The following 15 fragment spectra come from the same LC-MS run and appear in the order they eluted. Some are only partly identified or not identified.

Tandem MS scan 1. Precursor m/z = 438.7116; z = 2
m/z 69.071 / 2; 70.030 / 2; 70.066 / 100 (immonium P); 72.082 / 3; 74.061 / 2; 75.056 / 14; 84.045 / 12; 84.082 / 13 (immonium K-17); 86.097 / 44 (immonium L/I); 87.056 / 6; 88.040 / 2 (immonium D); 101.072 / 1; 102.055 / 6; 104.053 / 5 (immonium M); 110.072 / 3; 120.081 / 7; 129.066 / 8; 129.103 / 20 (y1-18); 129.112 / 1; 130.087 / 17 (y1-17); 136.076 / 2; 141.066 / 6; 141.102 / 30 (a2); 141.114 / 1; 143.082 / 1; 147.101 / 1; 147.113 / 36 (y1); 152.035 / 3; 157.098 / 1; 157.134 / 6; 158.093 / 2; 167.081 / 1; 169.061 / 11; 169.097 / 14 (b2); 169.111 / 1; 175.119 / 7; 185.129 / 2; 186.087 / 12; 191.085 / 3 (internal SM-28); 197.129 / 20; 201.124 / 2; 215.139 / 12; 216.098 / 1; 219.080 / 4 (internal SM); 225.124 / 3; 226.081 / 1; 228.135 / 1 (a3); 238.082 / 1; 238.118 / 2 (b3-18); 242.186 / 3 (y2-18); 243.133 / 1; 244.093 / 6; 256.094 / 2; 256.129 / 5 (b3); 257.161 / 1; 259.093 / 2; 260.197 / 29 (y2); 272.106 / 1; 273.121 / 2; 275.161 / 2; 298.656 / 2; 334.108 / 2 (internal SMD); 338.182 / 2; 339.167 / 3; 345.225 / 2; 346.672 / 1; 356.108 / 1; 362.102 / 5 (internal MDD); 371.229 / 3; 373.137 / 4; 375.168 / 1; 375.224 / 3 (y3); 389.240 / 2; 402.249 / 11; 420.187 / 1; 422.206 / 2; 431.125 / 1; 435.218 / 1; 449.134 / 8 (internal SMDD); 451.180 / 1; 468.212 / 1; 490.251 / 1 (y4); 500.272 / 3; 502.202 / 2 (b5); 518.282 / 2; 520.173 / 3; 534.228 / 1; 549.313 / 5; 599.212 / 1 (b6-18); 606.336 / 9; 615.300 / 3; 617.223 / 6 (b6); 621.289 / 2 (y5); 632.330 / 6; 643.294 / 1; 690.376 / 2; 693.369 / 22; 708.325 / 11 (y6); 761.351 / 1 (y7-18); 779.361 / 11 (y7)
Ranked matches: {"PASMDDIK": "almost certain"}

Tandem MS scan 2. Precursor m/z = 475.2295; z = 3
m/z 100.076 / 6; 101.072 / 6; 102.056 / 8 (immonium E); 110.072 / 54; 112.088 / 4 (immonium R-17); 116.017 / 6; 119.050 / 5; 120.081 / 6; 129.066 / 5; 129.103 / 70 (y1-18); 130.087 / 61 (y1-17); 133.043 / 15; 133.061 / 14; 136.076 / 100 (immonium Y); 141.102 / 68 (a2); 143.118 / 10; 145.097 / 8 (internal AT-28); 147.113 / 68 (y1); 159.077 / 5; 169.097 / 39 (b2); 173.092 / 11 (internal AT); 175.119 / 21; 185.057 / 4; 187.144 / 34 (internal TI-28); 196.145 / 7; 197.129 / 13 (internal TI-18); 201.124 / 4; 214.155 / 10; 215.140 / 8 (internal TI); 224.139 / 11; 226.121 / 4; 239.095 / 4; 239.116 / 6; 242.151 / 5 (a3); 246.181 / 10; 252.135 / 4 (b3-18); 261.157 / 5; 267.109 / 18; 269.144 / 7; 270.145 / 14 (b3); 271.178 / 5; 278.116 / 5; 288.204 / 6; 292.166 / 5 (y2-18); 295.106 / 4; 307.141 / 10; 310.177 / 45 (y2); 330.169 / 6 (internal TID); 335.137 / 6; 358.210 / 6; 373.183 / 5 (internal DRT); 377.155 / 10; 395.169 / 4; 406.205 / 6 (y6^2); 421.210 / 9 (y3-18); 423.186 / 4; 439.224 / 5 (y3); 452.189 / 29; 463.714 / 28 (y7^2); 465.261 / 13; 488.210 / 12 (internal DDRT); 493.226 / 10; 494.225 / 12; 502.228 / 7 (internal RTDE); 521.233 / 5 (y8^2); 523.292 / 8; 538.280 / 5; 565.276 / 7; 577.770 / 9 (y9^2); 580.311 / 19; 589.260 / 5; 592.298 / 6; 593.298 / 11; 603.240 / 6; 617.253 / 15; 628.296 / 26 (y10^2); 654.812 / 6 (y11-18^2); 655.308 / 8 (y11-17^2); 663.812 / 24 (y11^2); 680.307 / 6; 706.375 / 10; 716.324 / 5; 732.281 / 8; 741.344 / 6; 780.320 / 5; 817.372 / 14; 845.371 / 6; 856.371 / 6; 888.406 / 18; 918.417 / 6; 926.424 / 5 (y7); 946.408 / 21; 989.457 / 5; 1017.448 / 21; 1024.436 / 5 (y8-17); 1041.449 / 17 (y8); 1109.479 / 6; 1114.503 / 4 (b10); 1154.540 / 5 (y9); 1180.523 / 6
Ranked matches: {"PATIDDRTDEYK": "almost certain"}

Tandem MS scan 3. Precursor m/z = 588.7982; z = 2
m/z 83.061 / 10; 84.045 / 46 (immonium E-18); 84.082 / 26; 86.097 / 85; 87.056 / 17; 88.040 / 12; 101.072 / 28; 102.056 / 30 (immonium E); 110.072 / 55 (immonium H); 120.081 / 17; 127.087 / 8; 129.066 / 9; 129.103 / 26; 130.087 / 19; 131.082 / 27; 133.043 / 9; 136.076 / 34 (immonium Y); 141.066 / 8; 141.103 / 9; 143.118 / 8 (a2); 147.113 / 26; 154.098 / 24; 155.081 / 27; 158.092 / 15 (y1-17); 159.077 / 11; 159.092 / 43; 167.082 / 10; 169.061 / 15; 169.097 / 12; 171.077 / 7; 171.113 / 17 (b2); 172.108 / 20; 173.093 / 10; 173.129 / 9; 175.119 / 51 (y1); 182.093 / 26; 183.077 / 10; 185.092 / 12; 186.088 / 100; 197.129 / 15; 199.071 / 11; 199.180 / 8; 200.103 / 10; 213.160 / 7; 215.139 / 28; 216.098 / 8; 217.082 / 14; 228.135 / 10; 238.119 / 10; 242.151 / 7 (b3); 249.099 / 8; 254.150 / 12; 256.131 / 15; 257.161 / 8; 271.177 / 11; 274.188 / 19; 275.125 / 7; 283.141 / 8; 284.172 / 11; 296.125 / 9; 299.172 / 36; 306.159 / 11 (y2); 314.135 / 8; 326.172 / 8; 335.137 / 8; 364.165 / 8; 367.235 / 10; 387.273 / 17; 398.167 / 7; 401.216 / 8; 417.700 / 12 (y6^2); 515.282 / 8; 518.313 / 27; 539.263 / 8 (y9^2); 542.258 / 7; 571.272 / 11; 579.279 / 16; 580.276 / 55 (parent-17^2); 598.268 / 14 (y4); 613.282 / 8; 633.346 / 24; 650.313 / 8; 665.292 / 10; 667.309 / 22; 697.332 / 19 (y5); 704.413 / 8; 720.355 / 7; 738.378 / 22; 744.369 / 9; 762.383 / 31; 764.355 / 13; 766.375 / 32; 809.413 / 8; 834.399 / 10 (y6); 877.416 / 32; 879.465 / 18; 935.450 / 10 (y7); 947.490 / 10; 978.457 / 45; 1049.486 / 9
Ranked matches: {"VAATHVYEMR": "highly likely"}

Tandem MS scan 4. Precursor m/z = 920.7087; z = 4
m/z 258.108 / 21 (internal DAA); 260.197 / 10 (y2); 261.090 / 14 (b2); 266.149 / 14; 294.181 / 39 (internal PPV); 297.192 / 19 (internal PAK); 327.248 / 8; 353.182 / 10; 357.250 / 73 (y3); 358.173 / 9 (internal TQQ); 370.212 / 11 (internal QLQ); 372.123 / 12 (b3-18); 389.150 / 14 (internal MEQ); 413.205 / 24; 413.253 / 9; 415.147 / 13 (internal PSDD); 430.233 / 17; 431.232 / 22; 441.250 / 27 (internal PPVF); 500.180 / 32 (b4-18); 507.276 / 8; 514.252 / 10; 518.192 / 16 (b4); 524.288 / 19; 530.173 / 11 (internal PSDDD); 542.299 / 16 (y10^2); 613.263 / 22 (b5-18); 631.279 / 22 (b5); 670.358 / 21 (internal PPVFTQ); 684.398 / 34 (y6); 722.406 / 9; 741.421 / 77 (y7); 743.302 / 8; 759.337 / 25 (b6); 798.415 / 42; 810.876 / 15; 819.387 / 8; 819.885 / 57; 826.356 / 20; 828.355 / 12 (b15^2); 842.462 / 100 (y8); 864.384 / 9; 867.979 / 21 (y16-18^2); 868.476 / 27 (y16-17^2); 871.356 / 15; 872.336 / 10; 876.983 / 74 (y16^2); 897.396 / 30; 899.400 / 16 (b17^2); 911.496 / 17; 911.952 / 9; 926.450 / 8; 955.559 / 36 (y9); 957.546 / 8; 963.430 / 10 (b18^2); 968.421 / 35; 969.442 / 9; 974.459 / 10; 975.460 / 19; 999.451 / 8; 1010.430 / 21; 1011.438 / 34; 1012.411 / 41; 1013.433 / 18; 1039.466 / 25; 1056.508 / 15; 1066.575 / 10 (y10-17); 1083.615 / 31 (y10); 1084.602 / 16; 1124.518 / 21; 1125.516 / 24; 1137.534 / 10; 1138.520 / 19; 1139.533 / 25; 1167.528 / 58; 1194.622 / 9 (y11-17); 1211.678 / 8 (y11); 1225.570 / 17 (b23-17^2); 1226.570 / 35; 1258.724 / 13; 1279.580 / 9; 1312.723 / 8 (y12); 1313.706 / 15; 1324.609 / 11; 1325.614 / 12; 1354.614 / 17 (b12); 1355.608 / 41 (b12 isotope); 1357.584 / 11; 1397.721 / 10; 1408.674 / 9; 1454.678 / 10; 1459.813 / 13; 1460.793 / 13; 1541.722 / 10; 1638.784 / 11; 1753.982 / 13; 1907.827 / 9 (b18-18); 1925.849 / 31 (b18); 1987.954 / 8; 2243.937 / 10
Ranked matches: {"EMEQLQPAKPSDDDAAAQPPVFTQQLTGPTEPLK via the M+2 peak": "almost certain"}

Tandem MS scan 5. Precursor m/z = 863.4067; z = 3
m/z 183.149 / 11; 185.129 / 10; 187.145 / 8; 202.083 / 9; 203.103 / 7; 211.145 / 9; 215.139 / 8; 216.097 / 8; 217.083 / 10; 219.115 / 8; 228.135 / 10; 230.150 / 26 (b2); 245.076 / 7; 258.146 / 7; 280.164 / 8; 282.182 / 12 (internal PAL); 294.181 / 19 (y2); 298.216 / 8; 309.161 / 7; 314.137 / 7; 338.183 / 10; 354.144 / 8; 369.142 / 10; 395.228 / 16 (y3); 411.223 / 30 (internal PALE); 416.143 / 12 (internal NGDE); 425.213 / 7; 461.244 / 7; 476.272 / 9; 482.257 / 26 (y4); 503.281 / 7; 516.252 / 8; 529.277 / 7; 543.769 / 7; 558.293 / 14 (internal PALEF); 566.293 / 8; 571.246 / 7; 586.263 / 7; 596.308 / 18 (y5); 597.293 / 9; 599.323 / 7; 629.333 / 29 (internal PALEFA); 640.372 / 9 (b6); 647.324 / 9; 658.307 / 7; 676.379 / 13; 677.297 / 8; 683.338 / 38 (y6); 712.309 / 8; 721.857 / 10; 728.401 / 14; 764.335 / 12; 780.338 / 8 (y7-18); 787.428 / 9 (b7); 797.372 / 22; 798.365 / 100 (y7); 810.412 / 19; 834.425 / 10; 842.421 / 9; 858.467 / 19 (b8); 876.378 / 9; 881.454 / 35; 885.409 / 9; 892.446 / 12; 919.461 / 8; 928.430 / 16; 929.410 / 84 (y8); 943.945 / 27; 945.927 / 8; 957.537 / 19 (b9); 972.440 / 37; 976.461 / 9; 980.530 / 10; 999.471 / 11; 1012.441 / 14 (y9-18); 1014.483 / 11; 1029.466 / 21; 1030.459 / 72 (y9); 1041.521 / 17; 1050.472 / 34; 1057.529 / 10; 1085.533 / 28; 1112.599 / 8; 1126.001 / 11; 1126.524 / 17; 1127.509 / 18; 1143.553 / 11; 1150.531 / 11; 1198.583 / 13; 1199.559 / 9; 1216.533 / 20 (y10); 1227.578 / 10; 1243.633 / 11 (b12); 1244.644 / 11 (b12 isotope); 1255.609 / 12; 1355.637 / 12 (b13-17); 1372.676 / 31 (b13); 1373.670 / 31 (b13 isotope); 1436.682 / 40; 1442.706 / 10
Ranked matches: {"TKPALEFAVNGDEWTMN[Deamidated]SNSTFK": "almost certain"}

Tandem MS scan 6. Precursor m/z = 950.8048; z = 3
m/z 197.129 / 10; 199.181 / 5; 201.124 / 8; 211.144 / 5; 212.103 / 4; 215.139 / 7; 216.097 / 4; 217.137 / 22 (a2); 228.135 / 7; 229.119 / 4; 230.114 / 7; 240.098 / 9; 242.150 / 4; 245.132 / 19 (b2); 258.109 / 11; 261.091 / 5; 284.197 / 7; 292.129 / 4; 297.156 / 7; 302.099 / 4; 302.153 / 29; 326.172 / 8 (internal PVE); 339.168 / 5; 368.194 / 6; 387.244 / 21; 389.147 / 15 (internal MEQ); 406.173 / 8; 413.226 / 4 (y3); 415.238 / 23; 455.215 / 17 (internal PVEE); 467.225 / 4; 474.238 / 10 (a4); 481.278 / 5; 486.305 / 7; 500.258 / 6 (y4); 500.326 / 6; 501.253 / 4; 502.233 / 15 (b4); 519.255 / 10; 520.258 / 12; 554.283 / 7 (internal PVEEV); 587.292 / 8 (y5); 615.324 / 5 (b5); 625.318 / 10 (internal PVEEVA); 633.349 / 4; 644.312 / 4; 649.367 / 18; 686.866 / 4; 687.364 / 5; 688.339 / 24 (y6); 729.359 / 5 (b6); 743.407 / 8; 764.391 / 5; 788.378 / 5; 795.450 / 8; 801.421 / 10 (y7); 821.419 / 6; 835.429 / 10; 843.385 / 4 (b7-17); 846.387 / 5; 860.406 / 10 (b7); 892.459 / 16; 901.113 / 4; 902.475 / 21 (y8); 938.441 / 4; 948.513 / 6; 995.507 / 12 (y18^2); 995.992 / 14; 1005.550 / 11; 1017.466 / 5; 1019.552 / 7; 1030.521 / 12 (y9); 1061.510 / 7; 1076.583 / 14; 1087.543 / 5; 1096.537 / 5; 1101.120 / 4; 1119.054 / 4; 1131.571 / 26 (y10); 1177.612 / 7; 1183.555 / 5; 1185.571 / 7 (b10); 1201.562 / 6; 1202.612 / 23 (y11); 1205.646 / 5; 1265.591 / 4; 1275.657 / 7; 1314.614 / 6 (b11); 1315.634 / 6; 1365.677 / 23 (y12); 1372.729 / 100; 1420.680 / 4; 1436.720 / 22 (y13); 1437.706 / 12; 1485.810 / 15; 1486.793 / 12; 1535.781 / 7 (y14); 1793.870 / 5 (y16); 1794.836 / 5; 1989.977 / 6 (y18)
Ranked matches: {"IMEQLNMPVEEVAYATQTITSSTHR via the M+1 peak": "almost certain"}

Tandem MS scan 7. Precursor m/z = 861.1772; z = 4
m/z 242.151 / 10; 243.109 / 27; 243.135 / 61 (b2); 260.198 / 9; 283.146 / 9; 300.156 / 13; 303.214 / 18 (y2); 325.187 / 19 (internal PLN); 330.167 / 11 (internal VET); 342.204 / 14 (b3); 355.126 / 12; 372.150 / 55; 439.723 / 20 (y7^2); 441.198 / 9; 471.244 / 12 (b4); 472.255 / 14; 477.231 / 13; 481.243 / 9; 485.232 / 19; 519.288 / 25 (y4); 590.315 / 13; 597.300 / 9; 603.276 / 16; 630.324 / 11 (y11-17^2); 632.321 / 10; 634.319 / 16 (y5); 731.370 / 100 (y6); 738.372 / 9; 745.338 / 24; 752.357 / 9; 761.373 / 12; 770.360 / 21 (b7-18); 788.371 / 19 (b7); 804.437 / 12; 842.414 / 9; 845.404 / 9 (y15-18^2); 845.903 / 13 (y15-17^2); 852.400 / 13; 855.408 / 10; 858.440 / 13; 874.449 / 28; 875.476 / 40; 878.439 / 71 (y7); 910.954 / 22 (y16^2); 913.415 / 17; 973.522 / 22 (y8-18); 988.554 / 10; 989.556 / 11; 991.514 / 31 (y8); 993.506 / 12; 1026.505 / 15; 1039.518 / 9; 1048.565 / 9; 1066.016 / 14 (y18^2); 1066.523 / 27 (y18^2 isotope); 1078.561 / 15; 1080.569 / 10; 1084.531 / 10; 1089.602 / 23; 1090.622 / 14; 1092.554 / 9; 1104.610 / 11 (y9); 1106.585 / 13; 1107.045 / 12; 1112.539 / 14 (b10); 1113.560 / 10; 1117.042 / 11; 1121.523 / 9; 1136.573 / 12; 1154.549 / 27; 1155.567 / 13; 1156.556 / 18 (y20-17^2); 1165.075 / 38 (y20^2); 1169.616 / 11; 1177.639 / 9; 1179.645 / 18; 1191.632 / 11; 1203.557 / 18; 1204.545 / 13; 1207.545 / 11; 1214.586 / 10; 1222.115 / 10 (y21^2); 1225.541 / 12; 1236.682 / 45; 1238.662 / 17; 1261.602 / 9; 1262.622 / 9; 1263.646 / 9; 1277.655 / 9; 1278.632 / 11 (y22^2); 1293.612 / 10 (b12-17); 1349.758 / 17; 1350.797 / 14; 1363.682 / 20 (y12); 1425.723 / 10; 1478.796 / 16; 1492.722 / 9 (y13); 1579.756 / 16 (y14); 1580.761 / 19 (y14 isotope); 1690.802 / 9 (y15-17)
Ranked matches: {"IEVETESPLNPTFYLQSESGDLIFPDTDRK via the M+1 peak": "almost certain"}

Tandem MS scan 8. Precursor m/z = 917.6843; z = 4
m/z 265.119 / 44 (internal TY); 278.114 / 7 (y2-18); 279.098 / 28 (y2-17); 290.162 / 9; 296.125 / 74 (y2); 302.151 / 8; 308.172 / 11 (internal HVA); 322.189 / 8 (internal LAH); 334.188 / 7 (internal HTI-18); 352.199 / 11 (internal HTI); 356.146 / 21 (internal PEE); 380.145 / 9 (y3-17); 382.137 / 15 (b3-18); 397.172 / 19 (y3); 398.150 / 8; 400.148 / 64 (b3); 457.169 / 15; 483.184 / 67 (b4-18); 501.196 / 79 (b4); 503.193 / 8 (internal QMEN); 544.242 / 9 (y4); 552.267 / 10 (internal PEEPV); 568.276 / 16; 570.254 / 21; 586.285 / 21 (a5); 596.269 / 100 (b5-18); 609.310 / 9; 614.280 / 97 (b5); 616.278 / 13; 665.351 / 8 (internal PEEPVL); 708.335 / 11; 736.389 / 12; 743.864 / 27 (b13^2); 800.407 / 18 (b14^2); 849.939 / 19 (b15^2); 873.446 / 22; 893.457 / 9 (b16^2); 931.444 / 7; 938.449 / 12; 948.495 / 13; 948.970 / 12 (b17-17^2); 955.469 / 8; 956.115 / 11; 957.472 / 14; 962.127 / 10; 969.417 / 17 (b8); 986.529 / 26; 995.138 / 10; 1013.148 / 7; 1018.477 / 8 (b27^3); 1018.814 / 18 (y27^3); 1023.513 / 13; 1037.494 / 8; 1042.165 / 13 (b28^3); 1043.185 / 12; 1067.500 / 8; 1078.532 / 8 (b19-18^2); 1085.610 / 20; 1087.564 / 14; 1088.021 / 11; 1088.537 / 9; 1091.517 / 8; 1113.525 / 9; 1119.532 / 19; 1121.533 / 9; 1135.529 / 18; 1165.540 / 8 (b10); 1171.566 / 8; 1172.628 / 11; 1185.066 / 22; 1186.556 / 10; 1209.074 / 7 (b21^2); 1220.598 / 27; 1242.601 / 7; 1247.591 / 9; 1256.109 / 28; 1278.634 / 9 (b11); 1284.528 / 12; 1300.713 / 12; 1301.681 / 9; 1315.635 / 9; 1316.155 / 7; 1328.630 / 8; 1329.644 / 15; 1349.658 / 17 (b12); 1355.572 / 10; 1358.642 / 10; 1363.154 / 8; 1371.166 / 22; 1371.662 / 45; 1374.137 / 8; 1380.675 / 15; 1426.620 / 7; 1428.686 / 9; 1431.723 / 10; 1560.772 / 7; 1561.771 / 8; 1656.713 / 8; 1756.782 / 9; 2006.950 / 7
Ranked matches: {"MMHTIPEEPVLAHIVSQMENESNQHVAAFTYN": "almost certain"}

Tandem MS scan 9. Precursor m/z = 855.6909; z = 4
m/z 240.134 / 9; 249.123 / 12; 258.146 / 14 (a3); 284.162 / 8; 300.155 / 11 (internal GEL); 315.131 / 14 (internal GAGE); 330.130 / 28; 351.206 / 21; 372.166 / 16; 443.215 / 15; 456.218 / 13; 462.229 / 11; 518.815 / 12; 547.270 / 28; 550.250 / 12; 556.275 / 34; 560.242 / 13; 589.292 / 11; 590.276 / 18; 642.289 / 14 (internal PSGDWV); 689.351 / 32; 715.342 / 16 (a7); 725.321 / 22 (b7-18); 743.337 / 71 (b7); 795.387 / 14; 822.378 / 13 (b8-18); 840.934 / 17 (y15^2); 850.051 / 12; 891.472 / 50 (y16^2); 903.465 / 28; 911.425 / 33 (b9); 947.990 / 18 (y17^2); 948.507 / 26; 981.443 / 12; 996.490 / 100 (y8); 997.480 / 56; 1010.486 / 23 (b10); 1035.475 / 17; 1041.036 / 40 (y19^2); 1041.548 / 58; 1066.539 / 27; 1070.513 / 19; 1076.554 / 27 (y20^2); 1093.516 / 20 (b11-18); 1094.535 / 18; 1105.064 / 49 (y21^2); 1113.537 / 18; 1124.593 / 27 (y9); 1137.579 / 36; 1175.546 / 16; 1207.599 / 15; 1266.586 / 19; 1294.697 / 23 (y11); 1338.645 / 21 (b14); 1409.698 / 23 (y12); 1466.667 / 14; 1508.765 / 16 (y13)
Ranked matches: {"TPSGDWVPAVTVGAGELTATVDGLKPGQTYQFR via the M+1 peak": "highly likely"}

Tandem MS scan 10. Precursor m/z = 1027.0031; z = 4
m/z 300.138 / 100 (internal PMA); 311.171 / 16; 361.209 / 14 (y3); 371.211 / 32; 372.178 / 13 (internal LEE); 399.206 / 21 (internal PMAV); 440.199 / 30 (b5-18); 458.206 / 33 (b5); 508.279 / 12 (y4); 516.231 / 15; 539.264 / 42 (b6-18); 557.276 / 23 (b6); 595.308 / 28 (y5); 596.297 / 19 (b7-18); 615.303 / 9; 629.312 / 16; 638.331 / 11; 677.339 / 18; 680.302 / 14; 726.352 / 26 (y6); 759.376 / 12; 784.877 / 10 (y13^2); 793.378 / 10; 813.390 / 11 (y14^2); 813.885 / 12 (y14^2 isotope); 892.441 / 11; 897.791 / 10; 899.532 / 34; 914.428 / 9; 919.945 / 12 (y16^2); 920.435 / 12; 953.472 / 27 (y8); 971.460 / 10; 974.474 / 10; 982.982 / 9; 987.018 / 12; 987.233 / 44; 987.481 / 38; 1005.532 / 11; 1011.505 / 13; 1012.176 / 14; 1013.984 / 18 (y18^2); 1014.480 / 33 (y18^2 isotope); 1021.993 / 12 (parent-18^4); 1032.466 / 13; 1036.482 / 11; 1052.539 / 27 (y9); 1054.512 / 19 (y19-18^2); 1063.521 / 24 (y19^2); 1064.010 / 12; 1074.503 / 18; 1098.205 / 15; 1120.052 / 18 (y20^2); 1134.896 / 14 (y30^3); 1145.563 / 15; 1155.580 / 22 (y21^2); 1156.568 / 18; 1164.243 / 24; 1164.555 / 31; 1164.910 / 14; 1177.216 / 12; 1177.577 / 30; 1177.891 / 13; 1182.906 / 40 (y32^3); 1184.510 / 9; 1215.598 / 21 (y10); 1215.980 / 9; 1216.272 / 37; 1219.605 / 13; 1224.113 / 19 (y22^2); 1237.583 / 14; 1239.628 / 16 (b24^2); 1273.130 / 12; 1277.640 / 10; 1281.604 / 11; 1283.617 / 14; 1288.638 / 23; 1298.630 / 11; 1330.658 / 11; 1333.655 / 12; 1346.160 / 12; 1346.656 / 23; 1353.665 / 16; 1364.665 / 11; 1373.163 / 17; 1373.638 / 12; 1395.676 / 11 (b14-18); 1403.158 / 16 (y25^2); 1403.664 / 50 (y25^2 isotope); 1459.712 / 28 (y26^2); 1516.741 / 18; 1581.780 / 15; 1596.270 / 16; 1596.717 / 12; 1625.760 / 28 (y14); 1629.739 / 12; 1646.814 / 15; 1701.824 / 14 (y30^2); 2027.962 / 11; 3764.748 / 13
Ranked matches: {"GTPMAVGSLEEIIDDQHAIVSTNVGSEHYVNIMSFVDK via the M+2 peak": "highly likely"}

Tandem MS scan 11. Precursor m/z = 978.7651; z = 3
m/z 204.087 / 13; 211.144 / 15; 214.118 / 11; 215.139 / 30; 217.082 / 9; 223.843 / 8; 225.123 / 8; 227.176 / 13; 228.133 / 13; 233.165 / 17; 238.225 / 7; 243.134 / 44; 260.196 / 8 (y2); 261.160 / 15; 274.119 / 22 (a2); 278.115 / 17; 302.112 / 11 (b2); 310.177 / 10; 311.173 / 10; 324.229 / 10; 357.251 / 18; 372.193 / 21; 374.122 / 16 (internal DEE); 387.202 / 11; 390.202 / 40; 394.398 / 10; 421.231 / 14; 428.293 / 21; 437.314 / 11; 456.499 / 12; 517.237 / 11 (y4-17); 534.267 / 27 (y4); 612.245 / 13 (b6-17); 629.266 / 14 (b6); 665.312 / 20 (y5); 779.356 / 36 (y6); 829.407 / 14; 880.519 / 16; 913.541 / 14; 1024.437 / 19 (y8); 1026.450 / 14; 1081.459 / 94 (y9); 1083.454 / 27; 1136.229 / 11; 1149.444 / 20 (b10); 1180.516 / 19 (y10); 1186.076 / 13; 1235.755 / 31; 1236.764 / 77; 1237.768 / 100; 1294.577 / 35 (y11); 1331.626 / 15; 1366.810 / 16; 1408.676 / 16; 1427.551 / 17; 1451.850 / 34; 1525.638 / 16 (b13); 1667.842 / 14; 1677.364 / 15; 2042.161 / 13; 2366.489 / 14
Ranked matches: {"DWGNGVDEEFYNVLNVGNMNMNC[Carbamidomethyl]LK via the M+2 peak": "highly likely", "DWGNGVDEEFYN[Deamidated]VLNVGNMNMNC[Carbamidomethyl]LK via the M+1 peak": "less likely"}
The extra dalton could be deamidation or an isotope peak.

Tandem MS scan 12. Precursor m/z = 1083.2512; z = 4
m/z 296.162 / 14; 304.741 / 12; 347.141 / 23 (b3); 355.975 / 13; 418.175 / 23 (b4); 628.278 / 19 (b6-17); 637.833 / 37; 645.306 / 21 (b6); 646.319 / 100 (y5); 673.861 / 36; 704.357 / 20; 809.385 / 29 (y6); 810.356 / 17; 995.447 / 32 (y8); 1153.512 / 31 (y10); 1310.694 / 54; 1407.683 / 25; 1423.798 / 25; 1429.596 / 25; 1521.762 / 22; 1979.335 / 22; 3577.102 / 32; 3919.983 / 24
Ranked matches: {"SC[Carbamidomethyl]VALNPVVNIATMHDITDIPEWC[Carbamidomethyl]YFEGTGEYPDWTK via the M+1 peak": "about even"}

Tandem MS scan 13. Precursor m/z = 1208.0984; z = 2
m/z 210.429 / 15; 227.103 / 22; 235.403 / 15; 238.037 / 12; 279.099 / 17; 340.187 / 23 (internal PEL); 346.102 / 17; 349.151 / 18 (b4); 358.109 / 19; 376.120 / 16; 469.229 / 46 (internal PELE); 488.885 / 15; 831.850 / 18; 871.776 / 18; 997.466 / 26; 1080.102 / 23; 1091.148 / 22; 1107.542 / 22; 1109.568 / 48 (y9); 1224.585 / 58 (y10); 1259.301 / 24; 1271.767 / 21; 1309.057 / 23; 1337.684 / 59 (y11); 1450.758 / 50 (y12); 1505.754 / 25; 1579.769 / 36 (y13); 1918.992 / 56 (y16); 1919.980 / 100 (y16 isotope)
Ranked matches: {"GFGSFPELEILDLTYNNLSER via the M+1 peak": "highly likely"}

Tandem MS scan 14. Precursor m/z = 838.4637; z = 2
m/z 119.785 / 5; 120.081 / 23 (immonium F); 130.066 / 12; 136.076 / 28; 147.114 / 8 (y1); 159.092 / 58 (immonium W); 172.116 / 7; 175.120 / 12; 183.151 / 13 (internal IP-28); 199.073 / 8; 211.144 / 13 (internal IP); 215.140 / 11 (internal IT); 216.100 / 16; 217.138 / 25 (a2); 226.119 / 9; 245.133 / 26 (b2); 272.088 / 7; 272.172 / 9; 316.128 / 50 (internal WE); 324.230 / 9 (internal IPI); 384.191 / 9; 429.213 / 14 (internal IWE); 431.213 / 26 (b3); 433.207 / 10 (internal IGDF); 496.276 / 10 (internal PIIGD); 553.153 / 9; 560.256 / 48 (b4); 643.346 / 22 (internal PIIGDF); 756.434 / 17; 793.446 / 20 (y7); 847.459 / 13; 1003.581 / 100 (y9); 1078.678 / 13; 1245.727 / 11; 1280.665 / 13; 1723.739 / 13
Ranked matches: {"MIWEIPIIGDFITK": "highly likely"}

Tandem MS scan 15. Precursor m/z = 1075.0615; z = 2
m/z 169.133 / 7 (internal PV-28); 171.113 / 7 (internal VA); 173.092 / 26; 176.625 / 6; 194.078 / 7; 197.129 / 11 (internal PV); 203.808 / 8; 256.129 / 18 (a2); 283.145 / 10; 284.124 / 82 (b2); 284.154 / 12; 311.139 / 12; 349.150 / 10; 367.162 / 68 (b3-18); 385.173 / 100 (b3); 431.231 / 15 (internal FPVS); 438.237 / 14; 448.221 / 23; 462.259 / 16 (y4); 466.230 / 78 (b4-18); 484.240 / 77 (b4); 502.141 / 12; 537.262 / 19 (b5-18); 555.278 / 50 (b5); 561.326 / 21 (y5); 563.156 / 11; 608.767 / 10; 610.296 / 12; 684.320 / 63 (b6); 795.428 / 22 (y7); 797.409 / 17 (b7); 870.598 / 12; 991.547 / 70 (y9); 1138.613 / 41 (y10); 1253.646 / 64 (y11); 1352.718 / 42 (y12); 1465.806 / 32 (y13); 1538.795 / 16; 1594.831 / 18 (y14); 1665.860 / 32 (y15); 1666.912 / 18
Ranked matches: {"[Delta:H(2)C(2)]-EQTVAELVDFPVSFVESVK": "highly likely"}

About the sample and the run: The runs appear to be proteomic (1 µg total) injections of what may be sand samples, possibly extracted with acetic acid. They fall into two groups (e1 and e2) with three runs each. The enzyme used for digestion was trypsin. The technique used to fragment the peptides was HCD.